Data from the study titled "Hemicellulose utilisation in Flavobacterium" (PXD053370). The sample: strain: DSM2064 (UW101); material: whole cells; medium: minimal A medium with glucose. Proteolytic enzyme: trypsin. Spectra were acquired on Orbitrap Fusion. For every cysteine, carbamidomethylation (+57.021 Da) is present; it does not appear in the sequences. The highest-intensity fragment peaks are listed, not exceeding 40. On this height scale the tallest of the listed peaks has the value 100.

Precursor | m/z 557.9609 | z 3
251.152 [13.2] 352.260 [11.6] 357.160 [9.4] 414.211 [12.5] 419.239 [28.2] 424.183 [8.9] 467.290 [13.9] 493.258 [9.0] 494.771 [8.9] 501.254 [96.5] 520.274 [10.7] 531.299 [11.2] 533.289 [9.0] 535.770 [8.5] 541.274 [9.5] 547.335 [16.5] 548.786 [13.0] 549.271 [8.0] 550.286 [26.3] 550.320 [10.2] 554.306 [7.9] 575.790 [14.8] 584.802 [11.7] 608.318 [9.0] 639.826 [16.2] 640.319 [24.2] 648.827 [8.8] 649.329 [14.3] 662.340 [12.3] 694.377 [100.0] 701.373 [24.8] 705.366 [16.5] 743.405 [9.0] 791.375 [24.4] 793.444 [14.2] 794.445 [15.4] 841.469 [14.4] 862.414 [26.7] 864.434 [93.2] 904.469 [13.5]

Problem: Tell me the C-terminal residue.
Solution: R, arginine.

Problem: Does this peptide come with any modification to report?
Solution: Affirmative: oxidation on M7.

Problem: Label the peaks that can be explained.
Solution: 694.377 y5, 793.444 y6 +V, 520.274 y8^2 +VM(+15.99), 584.802 y9^2 +E, 648.827 y10^2 +Q, 705.366 y11^2 +L, 575.790 y9-H2O^2, 639.826 y10-H2O^2, 640.319 y10-NH3^2, 862.414 b7-NH3

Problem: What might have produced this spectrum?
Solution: VYLQEVM(+15.99)VPHWVR
Certainty: confident
Other candidates: -

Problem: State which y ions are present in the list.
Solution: y5, y6, y8, y9, y10 and y11.

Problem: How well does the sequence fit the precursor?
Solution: We calculate m/z 557.9607, so the error is +0.4 ppm.

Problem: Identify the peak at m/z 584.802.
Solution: m/z 584.802 = y9^2; the last 9 residues (EVMVPHWVR), charge 2+.